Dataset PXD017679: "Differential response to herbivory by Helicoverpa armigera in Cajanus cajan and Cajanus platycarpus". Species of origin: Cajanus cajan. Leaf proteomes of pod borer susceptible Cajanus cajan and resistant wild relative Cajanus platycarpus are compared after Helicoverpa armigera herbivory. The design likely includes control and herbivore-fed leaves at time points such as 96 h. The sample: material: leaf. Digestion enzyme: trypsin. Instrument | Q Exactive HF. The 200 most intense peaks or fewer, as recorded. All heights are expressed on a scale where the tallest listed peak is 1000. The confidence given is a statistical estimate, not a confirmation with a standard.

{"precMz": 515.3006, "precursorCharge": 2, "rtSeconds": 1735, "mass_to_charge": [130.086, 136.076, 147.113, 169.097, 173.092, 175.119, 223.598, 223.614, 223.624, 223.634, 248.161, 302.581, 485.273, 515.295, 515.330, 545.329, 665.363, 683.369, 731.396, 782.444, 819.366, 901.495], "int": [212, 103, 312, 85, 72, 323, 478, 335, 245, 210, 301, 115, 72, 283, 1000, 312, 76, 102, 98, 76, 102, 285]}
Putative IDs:
1) KGLGEPTVTK, 99%
Molecular formula: C45H80N12O15
Theoretical neutral mass: 1028.5866 Da
Mass error: +0.0 ppm
Backbone bonds with an ion: 6 of 9
Protein match: glutamate--tRNA ligase (KK1_003859, A0A151SRX7)
Position in protein: 171-180
Observed mass: 1028.587 Da
Assignments: 130.09 (y1-NH3) | 147.11 (y1) | 169.10 (b2-NH3) | 248.16 (y2) | 485.27 (b5) | 545.33 (y5) | 665.36 (b7-H2O) | 683.37 (b7) | 731.40 (y7) | 782.44 (b8) | 901.50 (y9)